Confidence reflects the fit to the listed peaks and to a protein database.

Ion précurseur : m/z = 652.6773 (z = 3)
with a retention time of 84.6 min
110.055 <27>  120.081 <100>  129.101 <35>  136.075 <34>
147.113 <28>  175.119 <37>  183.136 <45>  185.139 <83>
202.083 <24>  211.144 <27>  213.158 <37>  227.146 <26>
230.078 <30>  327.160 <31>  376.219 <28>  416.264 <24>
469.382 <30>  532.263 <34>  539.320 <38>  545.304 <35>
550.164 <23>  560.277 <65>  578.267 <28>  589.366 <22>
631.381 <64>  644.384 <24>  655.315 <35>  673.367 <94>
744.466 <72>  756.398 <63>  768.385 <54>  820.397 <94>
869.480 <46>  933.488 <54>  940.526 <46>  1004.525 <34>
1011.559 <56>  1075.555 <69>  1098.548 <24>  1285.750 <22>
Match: NDPLSGALIAAIM[+15.9949]QEAGLR
Match confidence: near certain
Next best: none
Formula: C83H142N24O28S | Backbone bonds with an ion: 11 of 18 | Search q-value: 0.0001 | Neutral mass: 1955.010 Da
Peak annotations:
y6 673.367
y7 820.397
y10 1075.555
y7-CH4SO 756.398
y10-CH4SO 1011.559
b8 768.385
y8 933.488
y9-CH4SO 940.526
y8-CH4SO 869.480
int PLSGAL 539.320
y1 175.119
y5 545.304
b7 655.315
y9 1004.525
b2 230.078
y4 416.264
a2 202.083

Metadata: The enzyme used for digestion was trypsin.